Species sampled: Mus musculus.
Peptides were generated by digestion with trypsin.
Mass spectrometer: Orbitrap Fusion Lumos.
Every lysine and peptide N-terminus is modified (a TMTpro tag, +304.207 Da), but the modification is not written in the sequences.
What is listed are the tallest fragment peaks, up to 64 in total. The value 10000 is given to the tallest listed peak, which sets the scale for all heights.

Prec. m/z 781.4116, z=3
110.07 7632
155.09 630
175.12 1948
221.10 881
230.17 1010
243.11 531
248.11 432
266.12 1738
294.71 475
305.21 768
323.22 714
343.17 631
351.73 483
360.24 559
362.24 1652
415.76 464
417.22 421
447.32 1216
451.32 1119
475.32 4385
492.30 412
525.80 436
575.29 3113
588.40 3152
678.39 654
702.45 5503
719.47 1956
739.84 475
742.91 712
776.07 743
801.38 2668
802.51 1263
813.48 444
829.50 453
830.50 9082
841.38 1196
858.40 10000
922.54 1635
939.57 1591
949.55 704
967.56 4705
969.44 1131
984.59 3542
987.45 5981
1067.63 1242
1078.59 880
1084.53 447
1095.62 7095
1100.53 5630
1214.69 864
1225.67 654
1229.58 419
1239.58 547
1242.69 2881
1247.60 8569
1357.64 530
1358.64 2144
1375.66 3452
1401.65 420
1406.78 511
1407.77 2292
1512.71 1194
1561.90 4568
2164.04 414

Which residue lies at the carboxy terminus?
Arginine (R).

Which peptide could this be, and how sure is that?
#1 GILNQHQFLEGPEGTGNAR (99%)

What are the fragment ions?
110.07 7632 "H immonium"
155.09 630 "none"
175.12 1948 "y1"
221.10 881 "none"
230.17 1010 "none"
243.11 531 "internal NQ"
248.11 432 "none"
266.12 1738 "internal QH"
294.71 475 "none"
305.21 768 "tag ion"
323.22 714 "none"
343.17 631 "y3-NH3"
351.73 483 "none"
360.24 559 "none"
362.24 1652 "b1"
415.76 464 "none"
417.22 421 "y4"
447.32 1216 "a2"
451.32 1119 "none"
475.32 4385 "b2"
492.30 412 "none"
525.80 436 "none"
575.29 3113 "y6"
588.40 3152 "b3"
678.39 654 "b9++"
702.45 5503 "b4"
719.47 1956 "none"
739.84 475 "none"
742.91 712 "b10++"
776.07 743 "none"
801.38 2668 "y8"
802.51 1263 "a5"
813.48 444 "b5-NH3"
829.50 453 "none"
830.50 9082 "b5"
841.38 1196 "y9-NH3"
858.40 10000 "y9"
922.54 1635 "none"
939.57 1591 "a6"
949.55 704 "b6-H2O"
967.56 4705 "b6"
969.44 1131 "y10-H2O"
984.59 3542 "none"
987.45 5981 "y10"
1067.63 1242 "a7"
1078.59 880 "b7-NH3"
1084.53 447 "none"
1095.62 7095 "b7"
1100.53 5630 "y11"
1214.69 864 "a8"
1225.67 654 "b8-NH3"
1229.58 419 "y12-H2O"
1239.58 547 "none"
1242.69 2881 "b8"
1247.60 8569 "y12"
1357.64 530 "y13-H2O"
1358.64 2144 "y13-NH3"
1375.66 3452 "y13"
1401.65 420 "none"
1406.78 511 "none"
1407.77 2292 "none"
1512.71 1194 "y14"
1561.90 4568 "none"
2164.04 414 "none"

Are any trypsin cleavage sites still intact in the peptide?
There are none.

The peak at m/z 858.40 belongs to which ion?
The signal at m/z 858.40 is annotated y9: the last 9 residues (GPEGTGNAR), charge 1+.

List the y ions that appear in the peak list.
y1, y4, y6, y8, y9, y10, y11, y12, y13 and y14.

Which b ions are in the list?
b1, b2, b3, b4, b5, b6, b7, b8, b9 and b10.